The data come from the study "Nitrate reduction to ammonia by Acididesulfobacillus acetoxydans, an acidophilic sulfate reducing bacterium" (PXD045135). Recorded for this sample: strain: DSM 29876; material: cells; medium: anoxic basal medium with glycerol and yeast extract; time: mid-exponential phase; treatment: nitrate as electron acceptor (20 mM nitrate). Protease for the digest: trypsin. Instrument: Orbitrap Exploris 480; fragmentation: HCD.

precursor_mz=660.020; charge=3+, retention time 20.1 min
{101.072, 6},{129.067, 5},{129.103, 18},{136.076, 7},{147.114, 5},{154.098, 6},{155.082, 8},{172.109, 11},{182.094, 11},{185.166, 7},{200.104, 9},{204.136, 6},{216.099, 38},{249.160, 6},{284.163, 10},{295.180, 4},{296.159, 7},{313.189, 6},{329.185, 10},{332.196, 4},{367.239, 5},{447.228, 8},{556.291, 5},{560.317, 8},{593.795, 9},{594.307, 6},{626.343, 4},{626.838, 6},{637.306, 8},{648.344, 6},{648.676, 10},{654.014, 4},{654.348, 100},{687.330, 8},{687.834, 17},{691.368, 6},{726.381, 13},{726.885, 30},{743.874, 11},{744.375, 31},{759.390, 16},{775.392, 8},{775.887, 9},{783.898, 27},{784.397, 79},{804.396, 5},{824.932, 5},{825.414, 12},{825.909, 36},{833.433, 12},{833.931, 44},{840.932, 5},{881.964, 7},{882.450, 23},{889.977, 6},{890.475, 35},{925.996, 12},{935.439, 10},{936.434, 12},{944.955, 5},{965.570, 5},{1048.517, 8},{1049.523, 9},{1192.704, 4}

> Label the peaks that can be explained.
147.114	y1 +K
204.136	y2 +G
332.196	y3 +Q
626.343	y10^2
726.381	y12^2 +AE
783.898	y13^2 +D
833.433	y14^2 +V
889.977	y15^2 +L
200.104	b2 +QA
313.189	b3 +L
129.103	y1-H2O
775.392	y13-NH3^2
182.094	b2-H2O
295.180	b3-H2O
296.159	b3-NH3
101.072	a1
172.109	a2
654.014	parent-H2O^3
654.348	parent-NH3^3
136.076	Imm-Y
775.887	y13-NH3^2+i

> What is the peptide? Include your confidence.
QALVDAETYREKLEQGK 0.99
Probable second peptide in the scan: TNLYLTSHLMEDKQER [z=3] - b2 216.099, b3 329.185, y4 560.317, y6 804.396, y8 1048.517